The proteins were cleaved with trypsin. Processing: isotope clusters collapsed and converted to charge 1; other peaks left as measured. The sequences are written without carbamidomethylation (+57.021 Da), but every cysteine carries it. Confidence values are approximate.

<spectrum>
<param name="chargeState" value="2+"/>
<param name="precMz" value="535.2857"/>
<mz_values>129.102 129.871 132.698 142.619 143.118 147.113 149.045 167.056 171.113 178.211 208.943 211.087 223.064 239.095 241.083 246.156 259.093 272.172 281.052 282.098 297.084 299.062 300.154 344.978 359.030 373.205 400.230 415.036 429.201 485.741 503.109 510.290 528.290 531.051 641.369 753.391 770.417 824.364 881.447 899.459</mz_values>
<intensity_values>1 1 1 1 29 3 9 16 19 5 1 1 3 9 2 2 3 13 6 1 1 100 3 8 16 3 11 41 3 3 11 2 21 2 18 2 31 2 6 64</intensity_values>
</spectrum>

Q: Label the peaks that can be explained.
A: a2+ (143.118), b2+ (171.113), EE-H2O internal (241.083), EE internal (259.093), y2+ (272.172), b3+ (300.154), y3+ (400.230), b4+ (429.201), y4+ (528.290), y5+ (641.369), y6-NH3+ (753.391), y6+ (770.417), y7-H2O+ (881.447), y7+ (899.459)

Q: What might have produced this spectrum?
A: {"AVEELQQPR": "99%"}